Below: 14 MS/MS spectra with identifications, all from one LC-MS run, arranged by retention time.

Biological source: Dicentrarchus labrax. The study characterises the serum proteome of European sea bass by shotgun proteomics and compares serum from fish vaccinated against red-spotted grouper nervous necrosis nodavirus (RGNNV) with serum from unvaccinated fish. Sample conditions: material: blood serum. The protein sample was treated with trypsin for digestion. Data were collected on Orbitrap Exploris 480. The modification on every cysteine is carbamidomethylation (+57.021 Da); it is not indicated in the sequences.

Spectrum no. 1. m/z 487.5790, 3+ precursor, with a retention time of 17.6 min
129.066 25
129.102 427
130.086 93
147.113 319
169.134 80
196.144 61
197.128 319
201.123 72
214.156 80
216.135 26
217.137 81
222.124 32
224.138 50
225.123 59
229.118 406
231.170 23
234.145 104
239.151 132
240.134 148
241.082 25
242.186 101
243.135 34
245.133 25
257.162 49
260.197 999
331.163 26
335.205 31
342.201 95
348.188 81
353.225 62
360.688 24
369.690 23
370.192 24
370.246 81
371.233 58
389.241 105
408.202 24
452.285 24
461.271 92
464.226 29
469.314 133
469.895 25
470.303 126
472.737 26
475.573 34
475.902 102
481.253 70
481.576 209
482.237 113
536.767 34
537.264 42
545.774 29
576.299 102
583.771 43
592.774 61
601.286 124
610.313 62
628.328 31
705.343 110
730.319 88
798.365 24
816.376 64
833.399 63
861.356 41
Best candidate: QLEEKQEDLNSK, 99%
Interpreted peaks:
129.10 → y1-H2O
130.09 → y1-NH3
147.11 → y1
214.16 → a2
216.14 → y2-H2O
224.14 → b2-H2O
225.12 → b2-NH3
234.15 → y2
331.16 → y3-NH3
348.19 → y3
369.69 → b6-H2O++
408.20 → y7-H2O++
461.27 → y4
472.74 → y8-NH3++
481.25 → y8++
481.58 → prec-H2O+++
536.77 → y9-H2O++
537.26 → y9-NH3++
545.77 → y9++
576.30 → y5
601.29 → y10-H2O++
610.31 → b5-H2O
628.33 → b5
705.34 → y6
816.38 → y7-NH3
833.40 → y7

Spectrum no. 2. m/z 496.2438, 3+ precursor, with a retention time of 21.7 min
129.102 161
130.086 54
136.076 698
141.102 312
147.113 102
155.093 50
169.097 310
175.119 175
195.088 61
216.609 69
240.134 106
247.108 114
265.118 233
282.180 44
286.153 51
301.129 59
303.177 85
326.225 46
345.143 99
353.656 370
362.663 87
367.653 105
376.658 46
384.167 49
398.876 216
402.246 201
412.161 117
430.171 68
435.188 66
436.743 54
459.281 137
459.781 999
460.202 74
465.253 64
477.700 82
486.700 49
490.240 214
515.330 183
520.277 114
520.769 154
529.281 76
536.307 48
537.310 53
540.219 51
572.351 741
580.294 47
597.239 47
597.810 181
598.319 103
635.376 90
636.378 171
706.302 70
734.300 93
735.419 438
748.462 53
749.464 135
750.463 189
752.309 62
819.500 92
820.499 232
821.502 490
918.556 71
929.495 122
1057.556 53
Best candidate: EYHQGHYGLVQR, 99%
Interpreted peaks:
136.08 → immonium Y
175.12 → y1
195.09 → internal GH
265.12 → a2
286.15 → y2-NH3
301.13 → internal YH
303.18 → y2
367.65 → b6-H2O++
376.66 → b6++
398.88 → y10+++
402.25 → y3
412.16 → b3-H2O
430.17 → b3
436.74 → y7++
460.20 → internal HQGH
465.25 → y8++
477.70 → b8-H2O++
486.70 → b8++
490.24 → prec-H2O+++
515.33 → y4
520.77 → y9-NH3++
529.28 → y9++
540.22 → b4-H2O
572.35 → y5
597.24 → b5-H2O
597.81 → y10++
734.30 → b6-H2O
735.42 → y6
752.31 → b6
929.50 → y8
1057.56 → y9

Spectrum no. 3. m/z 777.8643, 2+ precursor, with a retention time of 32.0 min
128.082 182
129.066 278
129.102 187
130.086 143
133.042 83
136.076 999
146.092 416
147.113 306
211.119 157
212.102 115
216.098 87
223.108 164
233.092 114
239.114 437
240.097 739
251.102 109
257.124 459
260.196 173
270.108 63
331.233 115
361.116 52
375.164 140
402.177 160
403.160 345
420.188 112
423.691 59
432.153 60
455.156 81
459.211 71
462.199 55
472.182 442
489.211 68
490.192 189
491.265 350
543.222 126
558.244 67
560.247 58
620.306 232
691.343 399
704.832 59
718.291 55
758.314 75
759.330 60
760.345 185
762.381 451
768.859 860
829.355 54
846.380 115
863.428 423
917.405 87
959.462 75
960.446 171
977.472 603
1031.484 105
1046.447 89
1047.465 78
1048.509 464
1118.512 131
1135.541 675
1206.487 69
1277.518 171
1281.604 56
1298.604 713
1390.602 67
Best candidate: QQYSANTAAECAIK, 99%
Interpreted peaks:
129.10 → y1-H2O
130.09 → y1-NH3
133.04 → immonium C(cam)
136.08 → immonium Y
147.11 → y1
216.10 → internal NT
223.11 → internal YS-CO
233.09 → internal YS-H2O
239.11 → b2-H2O
240.10 → b2-NH3
251.10 → internal YS
257.12 → b2
260.20 → y2
331.23 → y3
361.12 → internal AEC
402.18 → b3-H2O
403.16 → b3-NH3
420.19 → b3
432.15 → internal AAEC
489.21 → b4-H2O
490.19 → b4-NH3
491.27 → y4
560.25 → b5-H2O
620.31 → y5
691.34 → y6
704.83 → y13-H2O++
762.38 → y7
768.86 → prec-H2O++
846.38 → b8-H2O
863.43 → y8
917.41 → b9-H2O
959.46 → y9-H2O
960.45 → y9-NH3
977.47 → y9
1031.48 → y10-NH3
1046.45 → b10-H2O
1048.51 → y10
1118.51 → y11-NH3
1135.54 → y11
1206.49 → b11-H2O
1277.52 → b12-H2O
1298.60 → y12
1390.60 → b13-H2O

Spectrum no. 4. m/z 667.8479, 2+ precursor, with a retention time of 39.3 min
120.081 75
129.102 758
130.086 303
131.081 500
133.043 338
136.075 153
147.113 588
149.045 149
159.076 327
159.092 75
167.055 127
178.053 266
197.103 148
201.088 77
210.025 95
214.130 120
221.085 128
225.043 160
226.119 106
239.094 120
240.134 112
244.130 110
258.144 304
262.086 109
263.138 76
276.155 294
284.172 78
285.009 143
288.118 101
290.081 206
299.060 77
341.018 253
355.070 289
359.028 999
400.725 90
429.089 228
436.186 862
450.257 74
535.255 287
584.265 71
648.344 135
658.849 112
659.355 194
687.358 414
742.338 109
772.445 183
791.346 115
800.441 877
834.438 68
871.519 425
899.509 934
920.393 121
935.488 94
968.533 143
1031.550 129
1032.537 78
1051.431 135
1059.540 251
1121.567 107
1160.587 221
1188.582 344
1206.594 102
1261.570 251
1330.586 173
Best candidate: GRWTSVLVCEK, 99%
Interpreted peaks:
129.10 → y1-H2O
130.09 → y1-NH3
133.04 → immonium C(cam)
147.11 → y1
159.09 → immonium W
197.10 → b2-NH3
214.13 → b2
258.14 → y2-H2O
262.09 → internal CE-CO
276.16 → y2
290.08 → internal CE
400.73 → b7++
436.19 → y3
450.26 → b8++
535.26 → y4
648.34 → y5
658.85 → prec-H2O++
687.36 → b6
772.45 → a7
800.44 → b7
834.44 → y7
871.52 → a8
899.51 → b8
935.49 → y8
1031.55 → a9
1059.54 → b9
1121.57 → y9
1160.59 → a10
1188.58 → b10

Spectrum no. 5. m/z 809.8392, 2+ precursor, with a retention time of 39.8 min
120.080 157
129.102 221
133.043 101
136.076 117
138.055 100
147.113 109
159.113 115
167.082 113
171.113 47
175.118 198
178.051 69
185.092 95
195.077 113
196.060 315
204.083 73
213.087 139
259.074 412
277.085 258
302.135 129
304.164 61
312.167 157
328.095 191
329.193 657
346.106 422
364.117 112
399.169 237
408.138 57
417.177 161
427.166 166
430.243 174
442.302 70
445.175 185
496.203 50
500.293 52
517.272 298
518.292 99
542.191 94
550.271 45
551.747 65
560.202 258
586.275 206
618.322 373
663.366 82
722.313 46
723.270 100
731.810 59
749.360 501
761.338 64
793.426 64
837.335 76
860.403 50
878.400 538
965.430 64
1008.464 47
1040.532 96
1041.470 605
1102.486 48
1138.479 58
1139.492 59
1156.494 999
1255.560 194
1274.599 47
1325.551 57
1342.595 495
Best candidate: EM[Oxidation]SVDYEMTSTPGR, 99%
Interpreted peaks:
136.08 → immonium Y
175.12 → y1
213.09 → b2-CH4SO
259.07 → b2-H2O
277.09 → b2
302.14 → internal SVD
312.17 → y3-NH3
329.19 → y3
346.11 → b3-H2O
364.12 → b3
408.14 → internal DYE
430.24 → y4
445.18 → b4-H2O
517.27 → y5
560.20 → b5-H2O
618.32 → y6
723.27 → b6-H2O
749.36 → y7
878.40 → y8
1041.47 → y9
1138.48 → y10-H2O
1139.49 → y10-H2O 13C
1156.49 → y10
1255.56 → y11
1342.60 → y12

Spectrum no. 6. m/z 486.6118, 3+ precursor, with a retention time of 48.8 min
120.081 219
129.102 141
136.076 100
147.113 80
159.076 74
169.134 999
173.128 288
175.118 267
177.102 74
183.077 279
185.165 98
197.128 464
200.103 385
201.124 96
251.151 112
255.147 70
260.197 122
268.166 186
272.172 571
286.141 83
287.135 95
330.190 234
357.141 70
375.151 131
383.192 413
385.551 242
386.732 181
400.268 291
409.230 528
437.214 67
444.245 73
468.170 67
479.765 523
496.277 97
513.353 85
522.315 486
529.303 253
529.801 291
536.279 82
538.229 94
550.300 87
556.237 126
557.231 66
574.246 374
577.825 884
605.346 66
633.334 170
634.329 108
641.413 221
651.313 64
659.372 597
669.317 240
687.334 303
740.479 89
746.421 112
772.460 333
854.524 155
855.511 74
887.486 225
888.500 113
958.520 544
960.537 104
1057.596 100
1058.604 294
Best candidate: AQSIGFNVQIPKR, 90% / AQSIGFNVQIKPR, 5%
These differ by one swap of neighbours.
Interpreted peaks, assuming the first:
120.08 → immonium F
175.12 → y1
183.08 → b2-NH3
200.10 → b2
287.14 → b3
383.19 → b4-NH3
400.27 → y3
513.35 → y4
529.80 → y9++
641.41 → y5
740.48 → y6
854.52 → y7
1058.60 → y9

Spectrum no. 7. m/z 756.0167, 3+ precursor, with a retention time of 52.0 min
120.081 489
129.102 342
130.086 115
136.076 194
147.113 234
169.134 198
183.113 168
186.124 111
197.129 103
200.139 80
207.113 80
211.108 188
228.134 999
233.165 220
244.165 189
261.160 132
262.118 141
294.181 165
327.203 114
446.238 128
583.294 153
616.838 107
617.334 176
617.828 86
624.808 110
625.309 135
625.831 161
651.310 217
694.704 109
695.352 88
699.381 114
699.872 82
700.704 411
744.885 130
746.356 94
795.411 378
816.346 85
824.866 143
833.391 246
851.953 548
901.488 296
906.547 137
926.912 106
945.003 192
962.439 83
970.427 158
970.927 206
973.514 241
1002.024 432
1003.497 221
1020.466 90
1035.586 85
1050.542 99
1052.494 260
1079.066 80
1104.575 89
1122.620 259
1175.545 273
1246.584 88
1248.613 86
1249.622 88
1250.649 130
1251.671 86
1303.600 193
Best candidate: LNVSGFTDEGAGDGLSYHNGQK, 99%
Interpreted peaks:
120.08 → immonium F
129.10 → y1-H2O
130.09 → y1-NH3
136.08 → immonium Y
147.11 → y1
200.14 → a2
211.11 → b2-NH3
228.13 → b2
327.20 → b3
446.24 → y4
583.29 → y5
746.36 → y6
816.35 → y16-NH3++
824.87 → y16++
833.39 → y7
926.91 → y18++
970.43 → y19++
970.93 → y19++ 13C
1003.50 → y9
1020.47 → b10
1175.55 → y11
1246.58 → y12
1303.60 → y13

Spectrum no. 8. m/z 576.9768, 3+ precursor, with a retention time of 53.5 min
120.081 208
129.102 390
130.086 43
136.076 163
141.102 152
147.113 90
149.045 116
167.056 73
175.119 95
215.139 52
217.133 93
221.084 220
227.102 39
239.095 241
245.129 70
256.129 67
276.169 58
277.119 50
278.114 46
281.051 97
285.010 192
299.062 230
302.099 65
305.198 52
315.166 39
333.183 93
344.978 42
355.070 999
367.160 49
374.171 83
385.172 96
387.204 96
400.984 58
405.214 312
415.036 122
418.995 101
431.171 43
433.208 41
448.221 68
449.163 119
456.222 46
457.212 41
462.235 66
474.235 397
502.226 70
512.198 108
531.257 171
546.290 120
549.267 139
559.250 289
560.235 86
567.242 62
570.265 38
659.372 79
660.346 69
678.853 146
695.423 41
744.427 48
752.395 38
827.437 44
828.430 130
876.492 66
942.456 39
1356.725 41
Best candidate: KPFPEIDDKILEER, 99%
Interpreted peaks:
120.08 → immonium F
175.12 → y1
405.21 → b7-H2O++
433.21 → y3
546.29 → y4
659.37 → y5
678.85 → y11++
752.40 → y12++
827.44 → b7
942.46 → b8
1356.73 → y11

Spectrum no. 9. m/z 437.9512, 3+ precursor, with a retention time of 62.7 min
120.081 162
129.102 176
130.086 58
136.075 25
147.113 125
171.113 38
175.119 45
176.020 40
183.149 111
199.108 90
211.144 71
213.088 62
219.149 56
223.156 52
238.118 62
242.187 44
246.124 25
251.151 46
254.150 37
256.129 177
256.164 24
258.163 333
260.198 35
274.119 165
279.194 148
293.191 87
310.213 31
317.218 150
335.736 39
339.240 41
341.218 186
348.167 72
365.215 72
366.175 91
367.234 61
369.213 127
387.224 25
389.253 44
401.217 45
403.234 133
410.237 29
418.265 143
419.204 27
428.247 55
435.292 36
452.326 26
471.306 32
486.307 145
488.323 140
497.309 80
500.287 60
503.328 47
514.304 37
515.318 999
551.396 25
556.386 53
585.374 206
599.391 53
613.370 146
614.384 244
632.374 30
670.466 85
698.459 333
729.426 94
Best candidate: LKFVPIVPTGIK, 99%
Interpreted peaks:
120.08 → immonium F
129.10 → y1-H2O
130.09 → y1-NH3
147.11 → y1
171.11 → internal GI
183.15 → internal PI-CO
199.11 → internal PT
211.14 → internal PI
238.12 → internal PTG-H2O
242.19 → b2
256.13 → internal PTG
258.16 → y5++
260.20 → y2
293.19 → b5++
310.21 → internal VPI
317.22 → y3
341.22 → b6-NH3++
369.21 → internal PTGI
389.25 → b3
418.27 → y4
488.32 → b4
497.31 → y5-H2O
515.32 → y5
585.37 → b5
614.38 → y6
670.47 → a6
698.46 → b6

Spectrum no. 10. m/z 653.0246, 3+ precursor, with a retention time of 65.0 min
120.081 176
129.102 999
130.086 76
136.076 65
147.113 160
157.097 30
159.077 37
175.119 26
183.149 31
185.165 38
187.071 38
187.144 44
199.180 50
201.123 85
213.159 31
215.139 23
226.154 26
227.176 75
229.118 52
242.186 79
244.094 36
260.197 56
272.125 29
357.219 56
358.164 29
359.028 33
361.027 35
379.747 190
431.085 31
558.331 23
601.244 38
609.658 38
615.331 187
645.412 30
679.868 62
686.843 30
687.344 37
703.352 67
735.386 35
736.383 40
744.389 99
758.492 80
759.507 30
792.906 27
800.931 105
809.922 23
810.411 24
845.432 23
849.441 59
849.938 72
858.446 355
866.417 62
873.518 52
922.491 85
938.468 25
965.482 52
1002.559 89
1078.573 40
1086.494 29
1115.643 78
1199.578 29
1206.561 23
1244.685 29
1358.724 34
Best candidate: IKDLENELEDIRTQIK, 99%
Interpreted peaks:
129.10 → y1-H2O
130.09 → y1-NH3
147.11 → y1
201.12 → internal DL-CO
229.12 → internal DL
242.19 → b2
244.09 → internal EN
260.20 → y2
358.16 → internal DLE
379.75 → y6++
558.33 → y9++
615.33 → y15+++
679.87 → y11++
735.39 → y12-H2O++
744.39 → y12++
758.49 → y6
800.93 → y13++
849.44 → b14++
849.94 → y14-NH3++
858.45 → y14++
873.52 → y7
922.49 → y15++
1002.56 → y8
1115.64 → y9
1199.58 → b10
1244.69 → y10
1358.72 → y11

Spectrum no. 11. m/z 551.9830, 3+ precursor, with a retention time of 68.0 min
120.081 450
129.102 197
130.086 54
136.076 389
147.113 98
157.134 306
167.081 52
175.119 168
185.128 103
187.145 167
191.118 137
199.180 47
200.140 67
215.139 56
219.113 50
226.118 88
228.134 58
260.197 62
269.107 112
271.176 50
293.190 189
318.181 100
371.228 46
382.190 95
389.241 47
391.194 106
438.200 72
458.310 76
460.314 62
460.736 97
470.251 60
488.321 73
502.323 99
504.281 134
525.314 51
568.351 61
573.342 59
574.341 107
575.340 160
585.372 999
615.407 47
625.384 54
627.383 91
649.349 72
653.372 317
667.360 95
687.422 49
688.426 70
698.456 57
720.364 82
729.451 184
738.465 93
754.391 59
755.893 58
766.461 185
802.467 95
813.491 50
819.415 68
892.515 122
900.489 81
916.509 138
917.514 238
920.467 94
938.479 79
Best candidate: MHLLTASTTIPTVLR, 99%
Interpreted peaks:
175.12 → y1
269.11 → b2
271.18 → y2-NH3
293.19 → y5++
382.19 → b3
488.32 → y4
568.35 → y5-NH3
585.37 → y5
649.35 → b6-H2O
667.36 → b6
698.46 → y6
754.39 → b7
938.48 → b9-H2O

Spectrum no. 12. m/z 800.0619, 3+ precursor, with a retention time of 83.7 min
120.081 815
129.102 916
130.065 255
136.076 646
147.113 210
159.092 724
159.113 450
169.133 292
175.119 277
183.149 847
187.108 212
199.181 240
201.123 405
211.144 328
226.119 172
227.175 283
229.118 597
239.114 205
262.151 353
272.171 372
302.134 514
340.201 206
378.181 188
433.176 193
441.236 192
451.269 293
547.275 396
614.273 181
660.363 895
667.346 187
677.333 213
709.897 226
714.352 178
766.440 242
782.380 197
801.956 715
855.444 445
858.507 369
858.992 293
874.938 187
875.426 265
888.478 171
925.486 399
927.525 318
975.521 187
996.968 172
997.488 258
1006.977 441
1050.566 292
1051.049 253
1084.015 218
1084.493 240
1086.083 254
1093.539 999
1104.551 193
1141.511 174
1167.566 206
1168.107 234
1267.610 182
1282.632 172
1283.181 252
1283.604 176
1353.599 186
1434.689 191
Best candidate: SVDMIILLTDGM[Oxidation]PNSGESHLPR, 85% / SVDM[Oxidation]IILLTDGMPNSGESHLPR, 5%
Positional isomers that this scan does not fully resolve.
Interpreted peaks, assuming the first:
159.11 → a2
175.12 → y1
187.11 → b2
272.17 → y2
302.13 → b3
433.18 → b4
547.28 → y10++
1093.54 → y10

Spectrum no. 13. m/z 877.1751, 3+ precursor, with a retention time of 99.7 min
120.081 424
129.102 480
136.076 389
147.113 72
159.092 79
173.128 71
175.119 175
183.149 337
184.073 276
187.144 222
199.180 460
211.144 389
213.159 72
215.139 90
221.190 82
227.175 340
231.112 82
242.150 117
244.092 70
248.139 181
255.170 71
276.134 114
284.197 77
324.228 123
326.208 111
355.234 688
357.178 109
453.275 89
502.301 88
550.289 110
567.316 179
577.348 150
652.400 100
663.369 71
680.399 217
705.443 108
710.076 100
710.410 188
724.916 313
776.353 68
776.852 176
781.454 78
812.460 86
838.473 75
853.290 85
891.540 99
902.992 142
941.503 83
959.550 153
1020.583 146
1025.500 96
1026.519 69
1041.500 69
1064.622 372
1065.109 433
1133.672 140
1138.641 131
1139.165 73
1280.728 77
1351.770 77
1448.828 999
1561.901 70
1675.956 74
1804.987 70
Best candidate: IIQFPLIENLPAFLESVKGFVVR, 99%
Interpreted peaks:
120.08 → immonium F
175.12 → y1
183.15 → internal PL-CO
199.18 → a2
211.14 → internal PL
227.18 → b2
242.15 → internal IQ
244.09 → internal EN
248.14 → internal QF-CO
276.13 → internal QF
324.23 → internal PLI
355.23 → b3
357.18 → internal IEN
502.30 → b4
567.32 → internal PLIEN
577.35 → y5
680.40 → internal PLIENL
705.44 → y6
724.92 → y13++
781.45 → y14++
838.47 → y15++
891.54 → y8
902.99 → y16++
959.55 → y17++
1020.58 → y9
1064.62 → y19++
1133.67 → y10
1280.73 → y11
1351.77 → y12
1448.83 → y13
1561.90 → y14
1675.96 → y15
1804.99 → y16

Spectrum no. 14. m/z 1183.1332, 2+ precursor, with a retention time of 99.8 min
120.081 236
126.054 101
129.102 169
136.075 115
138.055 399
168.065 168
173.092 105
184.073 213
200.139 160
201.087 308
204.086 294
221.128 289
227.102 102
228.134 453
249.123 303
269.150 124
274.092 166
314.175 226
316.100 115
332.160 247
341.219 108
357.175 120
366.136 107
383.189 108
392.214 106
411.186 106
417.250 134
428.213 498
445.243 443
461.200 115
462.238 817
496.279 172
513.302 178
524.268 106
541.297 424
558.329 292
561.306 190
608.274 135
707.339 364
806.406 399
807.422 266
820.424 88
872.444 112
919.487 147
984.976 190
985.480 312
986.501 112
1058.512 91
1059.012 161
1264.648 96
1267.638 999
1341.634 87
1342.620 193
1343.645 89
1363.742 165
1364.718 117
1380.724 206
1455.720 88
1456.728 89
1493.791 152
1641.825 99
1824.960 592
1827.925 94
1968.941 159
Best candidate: AELNLPSFIIPFTDFVVPSMK, 90%
Interpreted peaks:
120.08 → immonium F
129.10 → y1-H2O
173.09 → a2
201.09 → b2
332.16 → internal PSF
341.22 → internal LNL
357.18 → internal ELN
411.19 → b4-NH3
428.21 → b4
445.24 → internal LPSF
461.20 → internal PFTD
462.24 → y4
513.30 → a5
524.27 → b5-NH3
541.30 → b5
558.33 → internal PSFII
561.31 → y5
608.27 → internal PFTDF
707.34 → internal PFTDFV
872.44 → b8
1267.64 → y11
1380.72 → y12
1824.96 → y16